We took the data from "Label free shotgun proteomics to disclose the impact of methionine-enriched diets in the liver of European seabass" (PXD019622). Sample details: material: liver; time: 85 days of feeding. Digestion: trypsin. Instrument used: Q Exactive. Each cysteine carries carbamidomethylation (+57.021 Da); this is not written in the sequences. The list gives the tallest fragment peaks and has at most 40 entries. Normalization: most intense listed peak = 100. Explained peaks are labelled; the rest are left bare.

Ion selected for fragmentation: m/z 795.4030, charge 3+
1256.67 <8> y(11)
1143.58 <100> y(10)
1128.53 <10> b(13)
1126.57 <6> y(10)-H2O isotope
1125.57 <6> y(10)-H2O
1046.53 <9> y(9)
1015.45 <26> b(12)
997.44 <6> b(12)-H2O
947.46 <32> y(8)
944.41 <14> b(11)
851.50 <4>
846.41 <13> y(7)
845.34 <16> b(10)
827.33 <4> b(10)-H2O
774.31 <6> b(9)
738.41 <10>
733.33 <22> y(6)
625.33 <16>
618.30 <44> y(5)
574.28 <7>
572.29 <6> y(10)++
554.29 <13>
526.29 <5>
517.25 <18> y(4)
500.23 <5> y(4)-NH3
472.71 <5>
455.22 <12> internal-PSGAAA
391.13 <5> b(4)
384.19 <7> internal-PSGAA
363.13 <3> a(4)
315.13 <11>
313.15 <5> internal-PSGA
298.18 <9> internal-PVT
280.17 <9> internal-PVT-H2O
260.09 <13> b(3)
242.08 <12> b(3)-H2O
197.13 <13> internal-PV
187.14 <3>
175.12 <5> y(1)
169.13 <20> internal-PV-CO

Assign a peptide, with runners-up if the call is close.
N[+0.9840]SGMPSGAAAVAILPVTLDTPMNR
Reliability: very strong, 98%
Other possibilities: n/a

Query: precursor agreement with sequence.
The mass error is -0.2 ppm, as the calculated m/z is 795.4031.

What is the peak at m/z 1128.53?
The peak at m/z 1128.53 is the ion b(13), which here means the first 13 residues (NSGMPSGAAAVAI), charge 1+.

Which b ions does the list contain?
b3, b4, b9, b10, b11, b12 and b13.

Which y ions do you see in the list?
y1, y4, y5, y6, y7, y8, y9, y10 and y11.